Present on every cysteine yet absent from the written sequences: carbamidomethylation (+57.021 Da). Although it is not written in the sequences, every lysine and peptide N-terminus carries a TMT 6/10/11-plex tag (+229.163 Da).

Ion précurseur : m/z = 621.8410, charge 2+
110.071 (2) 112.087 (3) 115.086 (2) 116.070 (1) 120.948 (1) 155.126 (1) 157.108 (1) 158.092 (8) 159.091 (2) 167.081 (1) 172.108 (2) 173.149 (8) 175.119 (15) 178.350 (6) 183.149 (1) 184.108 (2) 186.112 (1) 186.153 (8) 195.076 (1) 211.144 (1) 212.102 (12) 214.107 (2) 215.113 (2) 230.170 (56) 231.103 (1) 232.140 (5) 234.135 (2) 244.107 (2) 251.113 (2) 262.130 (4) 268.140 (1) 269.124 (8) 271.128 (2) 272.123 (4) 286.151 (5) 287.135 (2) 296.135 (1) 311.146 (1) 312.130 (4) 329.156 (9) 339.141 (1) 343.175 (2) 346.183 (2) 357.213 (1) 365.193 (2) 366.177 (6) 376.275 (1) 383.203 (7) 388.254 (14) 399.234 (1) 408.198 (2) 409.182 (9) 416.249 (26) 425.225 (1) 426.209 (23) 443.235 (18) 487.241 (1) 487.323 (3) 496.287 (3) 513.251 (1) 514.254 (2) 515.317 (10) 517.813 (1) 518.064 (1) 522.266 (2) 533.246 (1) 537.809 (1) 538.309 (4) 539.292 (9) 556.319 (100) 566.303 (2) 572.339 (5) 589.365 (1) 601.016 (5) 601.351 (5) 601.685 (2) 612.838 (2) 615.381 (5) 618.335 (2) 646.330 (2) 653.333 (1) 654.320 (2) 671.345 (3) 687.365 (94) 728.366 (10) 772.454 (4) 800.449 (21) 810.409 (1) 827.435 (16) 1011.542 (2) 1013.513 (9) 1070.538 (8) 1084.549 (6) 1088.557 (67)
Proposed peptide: WVGDLPNGR
Conf.: 99%
Precursor mass error: -3.6 ppm | Matched intensity: 69% | Backbone bonds with an ion: 8 of 8 | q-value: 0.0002 | Organism: Homo sapiens | Measured neutral mass: 1241.667 Da | Order taken from the database: none
Ion assignments: Imm-R-17 = 112.09 | y1-18 = 157.11 | y1-17 = 158.09 | Imm-W = 159.09 | y1 = 175.12 | LP-28 internal = 183.15 | PN-28 internal = 184.11 | LP internal = 211.14 | PN internal = 212.10 | y2-17 = 215.11 | intact tag = 230.17 | y2 = 232.14 | PNG internal = 269.12 | VGD internal = 272.12 | y3-17 = 329.16 | y3 = 346.18 | a1 = 388.25 | b1 = 416.25 | y4-18 = 425.23 | y4-17 = 426.21 | y4 = 443.24 | a2 = 487.32 | b2 = 515.32 | y5-17 = 539.29 | y5 = 556.32 | b3 = 572.34 | p-18^2+ = 612.84 | y6-18 = 653.33 | y6-17 = 654.32 | y6 = 671.35 | b4 = 687.37 | y7 = 728.37 | a5 = 772.45 | b5 = 800.45 | y8-17 = 810.41 | y8 = 827.44 | b7 = 1011.54

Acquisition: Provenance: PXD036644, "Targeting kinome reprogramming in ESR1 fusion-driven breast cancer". Organisms in this study: Homo sapiens and Mus musculus. Recorded for this sample: material: patient-derived xenograft tumor; clinical group: ER-positive breast cancer; fraction: 04. Protein digestion was performed with trypsin. The spectra come from LTQ Orbitrap, and fragmentation was by HCD.